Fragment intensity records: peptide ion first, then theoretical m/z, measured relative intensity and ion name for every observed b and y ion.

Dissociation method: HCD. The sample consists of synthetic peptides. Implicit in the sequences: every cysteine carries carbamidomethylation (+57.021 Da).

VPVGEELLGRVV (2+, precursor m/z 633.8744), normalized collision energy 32
    118.086 [20] <y1>
    197.128 [460] <b2>
    217.155 [20] <y2>
    296.197 [70] <b3>
    353.218 [50] <b4>
    373.256 [20] <y3>
    430.277 [240] <y4>
    482.261 [40] <b5>
    525.801 [100] <b10++>
    543.361 [190] <y5>
    575.335 [70] <b11++>
    584.340 [999] <y11++>
    611.304 [40] <b6>
    656.445 [160] <y6>
    724.388 [40] <b7>
    785.488 [250] <y7>
    837.472 [30] <b8>
    914.531 [110] <y8>
    971.552 [949] <y9>
    1050.594 [20] <b10>
    1070.620 [480] <y10>
    1167.673 [110] <y11>

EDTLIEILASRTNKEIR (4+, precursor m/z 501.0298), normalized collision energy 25
    245.077 [20] <b2>
    288.203 [20] <y2>
    346.124 [10] <b3>
    358.872 [20] <y9+++>
    396.567 [90] <y10+++>
    434.261 [120] <y11+++>
    459.209 [20] <b4>
    477.276 [480] <y12+++>
    502.286 [70] <y8++>
    514.970 [999] <y13+++>
    537.804 [310] <y9++>
    552.665 [220] <y14+++>
    572.293 [20] <b5>
    586.348 [150] <y15+++>
    594.346 [280] <y10++>
    624.690 [30] <y16+++>
    650.888 [130] <y11++>
    701.335 [40] <b6>
    715.410 [80] <y12++>
    771.952 [30] <y13++>
    814.419 [10] <b7>

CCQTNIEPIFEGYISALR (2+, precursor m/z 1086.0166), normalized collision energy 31
    175.119 [180] <y1>
    288.203 [70] <y2>
    321.069 [280] <b2>
    446.272 [70] <y4>
    449.127 [280] <b3>
    550.175 [70] <b4>
    664.218 [80] <b5>
    777.302 [100] <b6>
    779.441 [210] <y7>
    906.344 [60] <b7>
    1055.552 [210] <y9>
    1265.689 [999] <y11>
    1394.731 [599] <y12>
    1507.816 [80] <y13>
    1621.858 [90] <y14>
    1722.906 [60] <y15>

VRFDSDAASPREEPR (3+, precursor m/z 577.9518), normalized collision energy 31
    175.119 [110] <y1>
    256.177 [20] <b2>
    272.172 [769] <y2>
    392.209 [20] <y6++>
    396.188 [20] <b7++>
    401.214 [10] <y3>
    506.762 [480] <y9++>
    518.272 [70] <b4>
    564.276 [30] <y10++>
    601.799 [20] <b11++>
    607.792 [130] <y11++>
    665.305 [40] <y12++>
    666.321 [80] <b12++>
    720.331 [250] <b6>
    730.842 [999] <b13++>
    738.839 [170] <y13++>
    779.368 [40] <b14++>
    791.368 [50] <b7>
    862.405 [50] <b8>
    949.437 [50] <b9>

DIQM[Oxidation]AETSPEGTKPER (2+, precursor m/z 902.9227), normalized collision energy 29
    175.119 [110] <y1>
    229.118 [140] <b2>
    357.177 [360] <b3>
    401.214 [659] <y3>
    457.241 [30] <y8++>
    504.212 [310] <b4>
    529.309 [150] <y4>
    551.280 [20] <y10++>
    575.249 [210] <b5>
    615.802 [20] <y11++>
    630.357 [50] <y5>
    651.320 [60] <y12++>
    687.378 [260] <y6>
    704.292 [120] <b6>
    724.838 [260] <y13++>
    788.867 [430] <y14++>
    805.340 [80] <b7>
    816.421 [20] <y7>
    845.409 [160] <y15++>
    892.372 [60] <b8>
    913.474 [999] <y8>
    1000.506 [579] <y9>
    1101.553 [749] <y10>
    1230.596 [519] <y11>
    1301.633 [549] <y12>
    1448.669 [170] <y13>

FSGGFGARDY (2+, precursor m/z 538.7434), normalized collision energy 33
    182.081 [40] <y1>
    235.108 [180] <b2>
    292.129 [10] <b3>
    297.108 [10] <y2>
    349.151 [50] <b4>
    364.672 [40] <y6++>
    453.209 [40] <y3>
    524.246 [60] <y4>
    581.268 [519] <y5>
    728.336 [190] <y6>
    785.358 [220] <y7>
    842.379 [999] <y8>
    895.406 [10] <b9>
    929.411 [639] <y9>

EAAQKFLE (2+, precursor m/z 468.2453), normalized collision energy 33
    148.060 [999] <y1>
    201.087 [200] <b2>
    261.145 [180] <y2>
    368.205 [30] <y6++>
    400.183 [50] <b4>
    408.213 [30] <y3>
    528.278 [50] <b5>
    536.308 [460] <y4>
    664.366 [190] <y5>
    675.346 [120] <b6>
    735.404 [200] <y6>
    788.430 [30] <b7>

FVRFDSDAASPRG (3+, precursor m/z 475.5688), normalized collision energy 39
    165.100 [60] <y3++>
    208.616 [30] <y4++>
    232.140 [60] <y2>
    247.144 [90] <b2>
    329.193 [579] <y3>
    333.174 [30] <b5++>
    403.245 [140] <b3>
    416.225 [999] <y4>
    434.203 [20] <b7++>
    487.262 [899] <y5>
    550.314 [30] <b4>
    558.299 [430] <y6>
    589.781 [70] <y11++>
    639.315 [60] <y12++>
    665.341 [320] <b5>
    673.326 [80] <y7>
    752.373 [90] <b6>
    760.358 [30] <y8>
    867.400 [739] <b7>
    875.385 [10] <y9>
    938.437 [80] <b8>